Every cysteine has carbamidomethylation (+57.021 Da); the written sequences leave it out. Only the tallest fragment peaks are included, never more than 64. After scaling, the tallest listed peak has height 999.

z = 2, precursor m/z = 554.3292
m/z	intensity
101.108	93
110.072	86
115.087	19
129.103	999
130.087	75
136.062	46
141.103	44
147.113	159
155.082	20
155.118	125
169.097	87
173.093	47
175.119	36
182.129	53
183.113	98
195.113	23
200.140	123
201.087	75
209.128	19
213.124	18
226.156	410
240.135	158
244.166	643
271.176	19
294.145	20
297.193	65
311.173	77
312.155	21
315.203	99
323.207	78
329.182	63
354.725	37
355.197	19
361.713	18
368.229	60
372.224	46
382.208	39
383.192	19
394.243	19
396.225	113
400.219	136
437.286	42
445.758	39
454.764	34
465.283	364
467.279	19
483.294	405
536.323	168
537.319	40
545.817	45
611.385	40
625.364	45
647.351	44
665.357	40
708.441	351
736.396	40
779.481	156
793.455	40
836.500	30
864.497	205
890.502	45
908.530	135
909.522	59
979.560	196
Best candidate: KAEAPKPAAPK (secure)
Modifications: none
Elemental formula: C50H86N14O14
Calculated monoisotopic mass: 1106.6448 Da
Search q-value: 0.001
Observed mass: 1106.644 Da
Interpreted peaks:
101.108	93	a1
110.072	86	unassigned
115.087	19	unassigned
129.103	999	y1-H2O
130.087	75	y1-NH3
136.062	46	unassigned
141.103	44	internal-AP-CO
147.113	159	y1
155.082	20	unassigned
155.118	125	unassigned
169.097	87	internal-AP
173.093	47	internal-AE-CO
175.119	36	unassigned
182.129	53	b2-H2O
183.113	98	b2-NH3
195.113	23	unassigned
200.140	123	b2
201.087	75	internal-AE
209.128	19	unassigned
213.124	18	unassigned
226.156	410	y2-H2O
240.135	158	b5-H2O 2+
244.166	643	y2
271.176	19	unassigned
294.145	20	unassigned
297.193	65	y3-H2O
311.173	77	b3-H2O
312.155	21	b3-NH3
315.203	99	y3
323.207	78	internal-PKP
329.182	63	b3
354.725	37	y7 2+
355.197	19	unassigned
361.713	18	b7 2+
368.229	60	y4-H2O
372.224	46	a4
382.208	39	b4-H2O
383.192	19	b4-NH3
394.243	19	internal-APKP
396.225	113	unassigned
400.219	136	b4
437.286	42	unassigned
445.758	39	y9-H2O 2+
454.764	34	y9 2+
465.283	364	internal-PKPAA
467.279	19	unassigned
483.294	405	y5
536.323	168	unassigned
537.319	40	unassigned
545.817	45	prec-NH3 2+
611.385	40	y6
625.364	45	b6
647.351	44	unassigned
665.357	40	unassigned
708.441	351	y7
736.396	40	unassigned
779.481	156	y8
793.455	40	b8
836.500	30	a9
864.497	205	b9
890.502	45	y9-H2O
908.530	135	y9
909.522	59	unassigned
979.560	196	y10

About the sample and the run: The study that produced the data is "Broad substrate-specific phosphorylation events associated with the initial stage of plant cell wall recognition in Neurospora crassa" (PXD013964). The sample originates from Neurospora crassa. Sample conditions: strain: FGSC 2489; genotype: wild type; medium: Vogel's salts, pre-grown on 2% sucrose; treatment: D-xylose; dose: 2 mM; time: 2 minute. Cleaved with trypsin. Measurements were performed with Q Exactive as the instrument.